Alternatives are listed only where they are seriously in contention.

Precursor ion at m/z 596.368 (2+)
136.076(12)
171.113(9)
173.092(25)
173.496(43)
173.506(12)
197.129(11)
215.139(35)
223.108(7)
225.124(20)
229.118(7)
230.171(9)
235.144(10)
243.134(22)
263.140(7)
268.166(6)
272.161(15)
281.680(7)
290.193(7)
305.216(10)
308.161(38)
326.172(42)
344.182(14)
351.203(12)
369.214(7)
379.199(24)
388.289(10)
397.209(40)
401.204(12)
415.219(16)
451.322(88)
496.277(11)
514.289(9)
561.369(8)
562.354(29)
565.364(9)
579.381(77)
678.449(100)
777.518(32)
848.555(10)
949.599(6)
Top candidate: ELTAVVQK[+304.2071] (confidence 99%)
Calculated mass: 1190.7195 Da; Matched intensity: 71%; Cleavages seen: 6 of 7; Residues the ladder does not order: E1-L2
Explained peaks: 451.322 y1 +K[+304.2071] | 579.381 y2 +Q | 678.449 y3 +V | 777.518 y4 +V | 848.555 y5 +A | 949.599 y6 +T | 243.134 b2 +EL | 344.182 b3 +T | 415.219 b4 +A | 514.289 b5 +V | 561.369 y2-H2O | 562.354 y2-NH3 | 225.124 b2-H2O | 326.172 b3-H2O | 397.209 b4-H2O | 496.277 b5-H2O | 215.139 a2 | 171.113 internal AV | 173.092 internal TA | 272.161 internal TAV | 305.216 tag ion

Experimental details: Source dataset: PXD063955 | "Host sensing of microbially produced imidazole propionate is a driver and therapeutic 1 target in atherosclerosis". Taxon: Mus musculus. Digested with trypsin. Setup: Orbitrap Fusion, HCD.